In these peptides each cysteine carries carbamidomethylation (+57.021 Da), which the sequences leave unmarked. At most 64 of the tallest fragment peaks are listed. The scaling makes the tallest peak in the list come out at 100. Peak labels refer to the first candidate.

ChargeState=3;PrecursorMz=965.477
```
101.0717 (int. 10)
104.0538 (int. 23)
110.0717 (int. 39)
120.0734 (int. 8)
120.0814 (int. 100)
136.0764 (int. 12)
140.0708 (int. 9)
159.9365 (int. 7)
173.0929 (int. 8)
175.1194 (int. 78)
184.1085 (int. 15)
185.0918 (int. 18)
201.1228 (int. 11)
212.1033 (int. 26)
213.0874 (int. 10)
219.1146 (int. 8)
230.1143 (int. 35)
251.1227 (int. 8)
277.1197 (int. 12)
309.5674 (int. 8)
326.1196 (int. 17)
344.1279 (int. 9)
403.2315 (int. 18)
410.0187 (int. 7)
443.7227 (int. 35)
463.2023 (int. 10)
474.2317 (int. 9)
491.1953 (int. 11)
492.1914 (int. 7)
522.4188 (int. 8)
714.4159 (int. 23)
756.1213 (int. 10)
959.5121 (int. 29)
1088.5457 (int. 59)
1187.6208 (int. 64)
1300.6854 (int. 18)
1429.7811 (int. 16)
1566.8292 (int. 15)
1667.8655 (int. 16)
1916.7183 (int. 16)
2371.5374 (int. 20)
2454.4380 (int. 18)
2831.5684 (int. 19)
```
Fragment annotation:
mz,ion
175.1194,y1+
403.2315,y3+
714.4159,y6+
959.5121,y9+
1088.5457,y10+
1187.6208,y11+
1300.6854,y12+
230.1143,b2+
212.1033,b2-H2O+
213.0874,b2-NH3+
344.1279,b3-NH3+
491.1953,b4-NH3+
101.0717,a1+
219.1146,int(FA)
277.1197,int(EF)
104.0538,imm(M)
110.0717,imm(H)
120.0814,imm(F)
Hits: {"QTMFAEFEMITHQLVESGTPLTLDR": 0.90}
Molecular formula: C127H200N32O41S2; Calculated monoisotopic mass: 2893.3990 Da; Backbone bonds with an ion: 8 of 24; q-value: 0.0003; Neutral mass: 2893.409 Da; Residues the ladder does not order: Q1-T2, M3-Q13, S17-T19, P20-T22, L23-D24

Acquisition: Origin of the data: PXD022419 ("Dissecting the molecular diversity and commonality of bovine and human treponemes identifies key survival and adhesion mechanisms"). Sample conditions: material: cell pellet. Digest: trypsin. Mass spectrometer: Q Exactive.